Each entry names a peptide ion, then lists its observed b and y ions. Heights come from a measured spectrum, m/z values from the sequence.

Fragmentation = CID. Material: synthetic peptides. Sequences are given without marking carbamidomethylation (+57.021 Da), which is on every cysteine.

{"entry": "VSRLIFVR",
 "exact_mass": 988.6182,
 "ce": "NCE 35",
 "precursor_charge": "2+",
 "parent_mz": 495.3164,
 "mz": [175.119,187.108,228.650,274.187,285.192,324.216,343.209,358.726,402.266,408.261,421.256,445.782,456.293,534.340,569.377,647.424,716.445,803.525,815.514],
 "y": [679,140,30,110,30,10,320,40,230,20,490,130,200,470,350,899,659,10,999],
 "annotation": ["y1","b2","b4++","y2","b5++","y5++","b3","b6++","y6++","b7++","y3","y7++","b4","y4","b5","y5","b6","y6","b7"]}

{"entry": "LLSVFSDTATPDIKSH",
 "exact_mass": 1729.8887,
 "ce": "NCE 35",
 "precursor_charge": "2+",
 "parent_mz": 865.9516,
 "mz": [314.207,371.204,413.276,484.288,485.254,542.767,560.344,586.283,599.315,647.376,659.817,696.367,709.352,752.868,762.403,788.417,797.415,809.410,934.488,969.500,1035.536,1084.527,1171.559,1247.615,1318.627,1360.699,1417.696,1488.794,1504.728,1575.826],
 "y": [20,140,20,180,50,60,40,20,50,20,90,999,170,569,110,50,440,110,90,280,120,180,380,60,300,50,20,30,40,110],
 "annotation": ["b3","y3","b4","y4","y9++","y10++","b5","y11++","y5","b6","y12++","y6","y13++","y14++","b7","b15++","y7","y15++","b9","y9","b10","y10","y11","b12","y12","b13","y13","b14","y14","b15"]}

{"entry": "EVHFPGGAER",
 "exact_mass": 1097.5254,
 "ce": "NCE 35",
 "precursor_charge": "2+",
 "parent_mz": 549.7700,
 "mz": [175.119,366.177,367.185,432.220,435.714,485.249,489.242,513.246,586.294,733.363,870.422,924.421,969.490],
 "y": [20,180,30,10,370,180,30,200,999,290,30,10,30],
 "annotation": ["y1","b3","y7++","y4","y8++","y9++","y5","b4","y6","y7","y8","b9","y9"]}

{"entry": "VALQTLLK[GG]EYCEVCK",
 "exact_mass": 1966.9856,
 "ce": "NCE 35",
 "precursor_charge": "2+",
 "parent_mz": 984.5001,
 "mz": [284.197,307.143,406.212,412.255,494.199,513.303,535.254,555.830,615.268,626.387,671.810,695.285,728.352,739.471,778.876,781.898,831.432,842.905,858.348,899.447,911.447,934.966,987.391,1110.652,1229.529,1273.715,1342.613,1433.746,1455.697,1556.745,1562.788,1661.857,1684.803,1821.887],
 "y": [10,160,150,30,30,50,190,10,30,150,30,519,20,200,70,30,20,130,579,430,30,80,50,180,999,200,719,100,260,260,90,200,20,50],
 "annotation": ["b3","y2","y3","b4","y7++","b5","y4","b9++","y8++","b6","y9++","y5","y10++","b7","y11++","b12++","b13++","y12++","y6","y13++","b14++","y14++","y7","b9","y8","b10","y9","b11","y10","y11","b12","b13","y12","b14"]}

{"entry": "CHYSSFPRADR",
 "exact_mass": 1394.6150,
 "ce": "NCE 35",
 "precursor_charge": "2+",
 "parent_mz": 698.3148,
 "mz": [290.146,298.097,361.183,381.206,424.722,440.176,461.160,468.238,517.284,518.227,548.192,549.770,553.745,611.259,614.337,618.299,635.224,761.405,782.293,848.437,879.345,935.469,1035.447,1098.533,1106.484,1221.511],
 "y": [20,240,50,20,20,50,220,20,40,30,50,60,30,160,100,120,200,50,90,40,20,180,70,50,30,999],
 "annotation": ["y2","b2","y3","y6++","y7++","b7++","b3","y8++","y4","b8++","b4","y9++","b9++","b10++","y5","y10++","b5","y6","b6","y7","b7","y8","b8","y9","b9","b10"]}

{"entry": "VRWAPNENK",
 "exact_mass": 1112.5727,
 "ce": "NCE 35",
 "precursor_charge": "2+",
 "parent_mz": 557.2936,
 "mz": [256.177,261.156,336.669,390.198,427.219,442.256,484.241,507.759,513.293,601.294,610.346,672.331,724.389,853.432,858.410,967.474],
 "y": [100,400,60,30,80,160,60,90,999,310,70,70,230,749,160,410],
 "annotation": ["b2","y2","y6++","y3","b7++","b3","b8++","y8++","b4","y5","b5","y6","b6","b7","y7","b8"]}

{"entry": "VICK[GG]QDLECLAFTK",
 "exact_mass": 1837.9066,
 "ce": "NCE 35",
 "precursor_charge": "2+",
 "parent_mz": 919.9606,
 "mz": [373.190,395.229,466.266,486.253,579.350,615.328,630.789,722.850,733.869,739.381,743.387,796.384,813.884,846.908,858.414,868.423,870.426,971.498,981.507,1096.534,1100.541,1224.593,1260.571,1373.655,1444.692,1466.731,1591.761,1626.761,1692.808],
 "y": [50,180,160,10,60,60,10,20,110,260,100,50,999,20,130,250,110,90,190,330,110,290,40,110,150,130,90,40,20],
 "annotation": ["b3","y3","y4","b7++","y5","b4","b9++","b11++","y11++","y6","b5","b12++","y12++","b13++","b6","y7","y13++","b7","y8","y9","b8","y10","b9","b10","b11","y11","b12","y12","b13"]}

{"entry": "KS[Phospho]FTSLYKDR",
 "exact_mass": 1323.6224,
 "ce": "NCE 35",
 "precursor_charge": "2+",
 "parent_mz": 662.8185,
 "mz": [290.146,296.101,316.128,347.698,372.670,391.214,418.241,441.738,443.169,454.202,515.272,518.249,575.763,581.304,598.771,631.249,694.388,744.333,781.420,882.468,907.396,1029.536,1035.491,1150.518,1196.535],
 "y": [120,70,40,30,20,50,180,60,50,40,130,50,30,250,999,170,70,30,120,60,90,390,70,200,70],
 "annotation": ["y2","b2","b5++","y5++","b6++","y6++","y3","y7++","b3","b7++","y8++","b8++","b9++","y4","y9++","b5","y5","b6","y6","y7","b7","y8","b8","b9","y9"]}

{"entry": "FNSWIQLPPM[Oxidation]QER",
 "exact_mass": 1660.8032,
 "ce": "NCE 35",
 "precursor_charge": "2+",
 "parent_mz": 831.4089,
 "mz": [432.220,648.314,676.308,700.853,757.875,773.361,776.373,886.445,889.457,986.509,1014.504,1127.588,1487.699],
 "y": [10,60,30,50,130,999,60,120,310,20,130,50,10],
 "annotation": ["y3","b5","y5","y11++","y12++","y6","b6","y7","b7","b8","y8","y9","b12"]}

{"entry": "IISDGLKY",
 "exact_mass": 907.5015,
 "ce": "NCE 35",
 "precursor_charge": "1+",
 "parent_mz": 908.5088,
 "mz": [310.176,314.207,423.260,429.234,480.282,486.256,595.309,599.340,682.341,727.435,795.425],
 "y": [310,30,110,70,629,999,240,849,969,480,100],
 "annotation": ["y2","b3","y3","b4","y4","b5","y5","b6","y6","b7","y7"]}